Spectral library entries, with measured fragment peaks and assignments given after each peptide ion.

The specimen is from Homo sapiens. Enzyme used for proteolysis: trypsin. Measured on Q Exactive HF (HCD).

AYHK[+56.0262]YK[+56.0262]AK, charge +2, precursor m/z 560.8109
(83.2706,2)
(84.0816,25) immonium K-NH3
(86.0973,5)
(95.0609,2)
(108.7198,1)
(110.0719,44) immonium H
(110.0804,3)
(111.7658,1)
(115.0874,2)
(122.0720,1)
(129.1028,23) y1-H2O
(130.0866,11) y1-NH3
(136.0760,24) immonium Y
(136.0872,2)
(140.1075,25)
(141.9980,2)
(147.1132,16) y1
(155.0931,5)
(157.1343,4)
(175.1191,6)
(200.1404,3) y2-H2O
(207.0903,3)
(207.1132,31) a2
(213.0880,5)
(216.9544,2)
(218.1503,14) y2
(235.1087,4) b2
(239.3853,1)
(256.1648,1) int K[+56.0262]A
(272.1727,2)
(286.2606,1)
(292.1795,3)
(301.1279,6) int YH
(303.2512,6)
(322.1884,11) int HK[+56.0262]
(348.1934,5) int K[+56.0262]Y
(354.1560,12) b3-H2O
(372.1676,21) b3
(389.1944,8)
(402.2712,12) y3
(419.2286,3) int YK[+56.0262]A
(434.7570,2)
(438.2451,2)
(441.7487,2)
(443.6968,1)
(443.7613,100) y6^2+
(467.2444,2)
(485.2548,5) int YHK[+56.0262]
(490.2697,16)
(502.2827,3)
(507.7674,3)
(510.7807,7)
(525.2932,16) y7^2+
(528.2997,2)
(530.2887,2)
(532.3120,7) int K[+56.0262]YK[+56.0262]
(538.2744,2) b4-H2O
(541.2991,1)
(542.3683,13)
(543.2962,6)
(551.7982,2)
(553.3277,3)
(556.2890,11) b4
(565.3356,28) y4
(565.4284,2)
(603.3546,2) int K[+56.0262]YK[+56.0262]A
(654.3627,7)
(666.3483,2)
(667.7014,2)
(669.3776,6) int HK[+56.0262]YK[+56.0262]
(672.3782,3)
(691.3582,2) a5
(719.3582,6) b5
(736.3768,7)
(737.3940,2)
(740.4074,8)
(749.4571,46) y5
(760.4367,2)
(767.4521,2)
(785.4813,2)
(798.4197,3)
(799.4101,8)
(800.4232,3)
(882.4799,3)
(886.5164,26) y6
(903.4760,8) b6
(923.4945,2)
(974.5165,4) b7
(979.5220,2)
Match confidence: 90%

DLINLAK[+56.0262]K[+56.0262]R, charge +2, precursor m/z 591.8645
(84.0817,7)
(86.0928,1)
(86.0973,74) immonium L/I
(88.0402,4) a1
(93.4996,3)
(93.5069,1)
(93.6118,1)
(115.0874,2)
(120.0816,3)
(129.1026,1)
(136.0761,1)
(140.1076,19)
(141.1017,1)
(157.1347,2) int LA-CO
(158.0928,1) y1-NH3
(169.0973,1)
(175.1198,17) y1
(177.1028,1)
(183.1137,4)
(185.1298,1) int LA
(199.1817,2) int LI-CO
(200.1398,8) int IN-CO
(201.1240,65) a2
(210.3719,1)
(211.1084,1) b2-H2O
(227.1757,1) int LI
(228.1349,22) int IN
(228.1588,1)
(229.0920,2)
(229.1188,60) b2
(232.1416,2)
(241.1567,2)
(272.1743,2)
(294.1483,1)
(296.1615,4)
(296.1992,3)
(297.1841,4)
(299.1736,2) int NLA
(303.2321,6)
(314.2091,2) a3
(320.1979,4)
(324.1942,3) b3-H2O
(341.2198,4) int LIN
(342.2048,13) b3
(343.1649,4)
(348.1928,3)
(359.2407,12) y2
(364.2469,3) y5^2+
(367.2359,4)
(369.2133,1)
(395.2302,2)
(410.2649,1)
(411.2259,3)
(421.2701,2) y6^2+
(439.2206,3) b4-NH3
(456.2448,9) b4
(461.2788,2)
(469.2996,2) y7-NH3^2+
(477.8088,2) y7^2+
(524.3090,2)
(526.3346,2) y3-NH3
(527.2876,1)
(541.3374,1) a5
(543.3631,33) y3
(552.3134,1)
(553.3571,1)
(561.2823,4)
(569.3334,5) b5
(577.3513,1)
(614.4001,75) y4
(614.5182,2)
(624.3845,1)
(628.3433,3)
(697.3207,1)
(710.4692,2)
(727.3342,2)
(727.4839,36) y5
(737.4641,3)
(807.4679,1) b7-NH3
(814.4751,2)
(824.5032,10)
(841.5283,100) y6
(852.4921,7)
(853.5079,2)
(907.5363,1)
(937.5853,4) y7-NH3
(941.3770,3)
(942.3643,1)
(954.6136,18) y7
(965.5781,5)
(1078.6664,2)
Match confidence: 90%

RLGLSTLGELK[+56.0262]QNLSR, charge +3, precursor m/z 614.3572
(129.1026,8)
(136.0754,2)
(140.1074,97)
(143.1191,3)
(147.1134,2)
(157.1342,15)
(158.0928,5) y1-NH3
(170.0450,5)
(175.1195,27) y1
(185.0934,2)
(187.0719,11) int GE
(187.1448,3) int TL-CO
(193.2765,2)
(197.1304,3) int TL-H2O
(199.1806,2)
(200.1410,3) int NL-CO
(201.1250,3) int LS
(202.1562,4)
(203.1406,3)
(213.1230,2)
(215.1397,5) int TL
(217.0020,5)
(217.0244,4)
(228.1366,3) int NL
(242.1503,3)
(244.1314,9)
(245.1281,4) y2-NH3
(256.2027,72)
(262.1518,28) y2
(267.1714,2)
(284.1973,29) int LGL
(298.2140,6) int LK[+56.0262]
(300.1621,8)
(303.2549,9)
(313.1878,8) int K[+56.0262]Q
(327.2109,2) b3
(339.2296,3)
(340.2201,2)
(357.2217,3) y3-H2O
(375.2372,15) y3
(383.7135,5)
(392.7224,2) y6-NH3^2+
(399.7472,3) b8^2+
(401.2342,13) y6^2+
(413.2442,3) int LGEL
(415.2364,13)
(440.3001,4) b4
(457.7778,7) y7^2+
(464.7660,3)
(472.2575,5) y4-NH3
(484.2592,3)
(489.2790,43) y4
(497.2762,5)
(509.2607,5)
(509.3340,3)
(514.2991,18)
(518.2599,2)
(527.3340,7) b5
(532.7998,3)
(540.3203,3) int LK[+56.0262]QN
(584.3675,4)
(599.3334,9) y5-H2O
(600.3137,15) y5-NH3
(600.3975,8)
(610.3700,20) b6-H2O
(617.3378,100) y5
(627.3815,13)
(628.3832,54) b6
(697.4382,4)
(698.4213,31)
(713.4719,15) a7
(741.4656,28) b7
(784.4376,7) y6-NH3
(798.4869,35) b8
(800.5121,3)
(801.4612,82) y6
(811.5042,23)
(812.5251,12)
(864.4268,3)
(868.5139,4)
(897.5090,5) y7-NH3
(899.5370,17) a9
(914.5458,36) y7
(927.3173,5)
(927.5284,86) b9
(942.5455,76)
(977.5458,3)
(1012.6195,9) a10
(1039.6277,4)
(1040.6188,20) b10
(1041.6176,21) b10 iso1
(1043.6036,13)
(1057.6395,74)
(1065.5710,3)
(1082.5983,7) y9-H2O
(1083.5929,8) y9-NH3
(1100.6111,36) y9
(1196.7468,5) a11
(1224.7477,8) b11
(1256.4097,3)
Match confidence: 90%